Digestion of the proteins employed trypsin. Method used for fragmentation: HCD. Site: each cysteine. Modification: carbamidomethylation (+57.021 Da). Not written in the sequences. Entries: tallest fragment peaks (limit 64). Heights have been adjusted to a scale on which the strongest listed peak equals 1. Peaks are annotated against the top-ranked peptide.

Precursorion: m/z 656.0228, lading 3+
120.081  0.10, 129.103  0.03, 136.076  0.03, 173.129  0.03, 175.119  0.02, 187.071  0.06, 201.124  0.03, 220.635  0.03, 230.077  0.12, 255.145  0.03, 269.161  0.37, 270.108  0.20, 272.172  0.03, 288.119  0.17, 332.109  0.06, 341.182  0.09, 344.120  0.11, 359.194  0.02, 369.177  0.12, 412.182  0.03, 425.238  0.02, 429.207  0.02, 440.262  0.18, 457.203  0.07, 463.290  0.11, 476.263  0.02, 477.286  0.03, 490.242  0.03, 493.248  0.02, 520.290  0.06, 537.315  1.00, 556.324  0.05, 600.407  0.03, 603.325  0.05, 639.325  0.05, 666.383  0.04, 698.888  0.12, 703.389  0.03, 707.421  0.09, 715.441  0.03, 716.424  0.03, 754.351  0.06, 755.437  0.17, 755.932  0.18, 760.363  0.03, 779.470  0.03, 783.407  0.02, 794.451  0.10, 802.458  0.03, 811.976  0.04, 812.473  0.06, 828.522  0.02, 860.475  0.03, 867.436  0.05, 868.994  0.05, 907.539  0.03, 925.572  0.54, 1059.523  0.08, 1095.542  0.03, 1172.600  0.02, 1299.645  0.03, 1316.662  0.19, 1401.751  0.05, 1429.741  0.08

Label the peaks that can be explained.
y1 (175.12) | y2 (272.17) | y4 (440.26) | y4^2 (220.64) | y5 (537.32) | y5^2 (269.16) | y7 (707.42) | y8 (794.45) | y9 (907.54) | y13^2 (698.89) | y14^2 (755.44) | y15^2 (811.98) | y16^2 (868.99) | b2 (230.08) | b3 (344.12) | b4 (457.20) | b7 (783.41) | b9 (1059.52) | b10 (1172.60) | b12 (1316.66) | b13 (1429.74) | y2-NH3 (255.15) | y5-NH3 (520.29) | y16-NH3^2 (860.48) | b12-NH3 (1299.65) | a4 (429.21) | a13 (1401.75) | internal LS-CO (173.13) | internal LS (201.12) | internal GRFE (490.24) | Imm-F (120.08) | y15^2+i (812.47)

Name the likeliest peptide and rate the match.
DNNLLGRFELSGIPPAPR [99%]

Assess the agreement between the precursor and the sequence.
That is an error of +1.7 ppm, since the calculated m/z is 656.0217.

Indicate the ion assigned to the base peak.
Ion: y5. m/z: 537.315. Corresponds to the last 5 residues (PPAPR), charge 1+.

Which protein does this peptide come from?
Heat shock 70 kDa protein 1A (HSPA1A, P0DMV8), residues 452 to 469 (not unique: other genes encoding it, 2).

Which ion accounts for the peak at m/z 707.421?
m/z: 707.421 | Ion: y7 | Description: the last 7 residues (GIPPAPR), charge 1+